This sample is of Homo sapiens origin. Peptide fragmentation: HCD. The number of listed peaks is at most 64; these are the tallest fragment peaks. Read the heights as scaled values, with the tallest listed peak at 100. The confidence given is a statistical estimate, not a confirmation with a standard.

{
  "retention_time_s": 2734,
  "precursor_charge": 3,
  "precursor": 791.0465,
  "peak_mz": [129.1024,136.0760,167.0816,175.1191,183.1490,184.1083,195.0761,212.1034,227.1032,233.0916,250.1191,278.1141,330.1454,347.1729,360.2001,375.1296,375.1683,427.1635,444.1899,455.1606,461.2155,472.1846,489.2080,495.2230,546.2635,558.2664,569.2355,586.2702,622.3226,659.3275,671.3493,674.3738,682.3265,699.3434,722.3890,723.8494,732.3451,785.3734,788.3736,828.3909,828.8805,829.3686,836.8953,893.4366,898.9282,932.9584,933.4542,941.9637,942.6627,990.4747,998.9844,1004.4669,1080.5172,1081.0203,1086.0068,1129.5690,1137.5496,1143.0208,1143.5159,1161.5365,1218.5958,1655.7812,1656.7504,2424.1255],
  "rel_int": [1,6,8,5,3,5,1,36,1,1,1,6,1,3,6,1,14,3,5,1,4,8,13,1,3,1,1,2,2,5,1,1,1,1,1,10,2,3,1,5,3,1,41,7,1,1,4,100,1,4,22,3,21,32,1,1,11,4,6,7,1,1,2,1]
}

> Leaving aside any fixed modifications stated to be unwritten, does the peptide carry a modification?
No modifications to list.

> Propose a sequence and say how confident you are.
PNYNPLPEERPGGFAWGEGQR 99%

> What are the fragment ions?
y1 = 175.1191, y3 = 360.2001, y5 = 546.2635, y6 = 732.3451, y11 = 1161.5365, y12(2+) = 659.3275, y13(2+) = 723.8494, y14(2+) = 788.3736, y15(2+) = 836.8953, y16(2+) = 893.4366, y18(2+) = 998.9844, y19(2+) = 1080.5172, y20(2+) = 1137.5496, b2 = 212.1034, b3 = 375.1683, b4 = 489.2080, b5 = 586.2702, b6 = 699.3434, y15-17 = 1655.7812, y15-17(2+) = 828.3909, y17-17(2+) = 933.4542, y18-17(2+) = 990.4747, b2-17 = 195.0761, b4-17 = 472.1846, b5-17 = 569.2355, b6-17 = 682.3265, a2 = 184.1083, a3 = 347.1729, a4 = 461.2155, a5 = 558.2664, a6 = 671.3493, prec-17(3+) = 785.3734, PE internal = 227.1032, NY-28 internal = 250.1191, NY internal = 278.1141, AWGE internal = 444.1899, PLPEER internal = 722.3890, immonium Y = 136.0760, y19(2+) isotope = 1081.0203

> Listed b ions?
b2, b3, b4, b5 and b6.

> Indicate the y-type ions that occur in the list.
y1, y3, y5, y6, y11, y12, y13, y14, y15, y16, y18, y19 and y20.

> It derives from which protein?
Derlin-2 (DERL2, Q9GZP9), residues 216 to 236.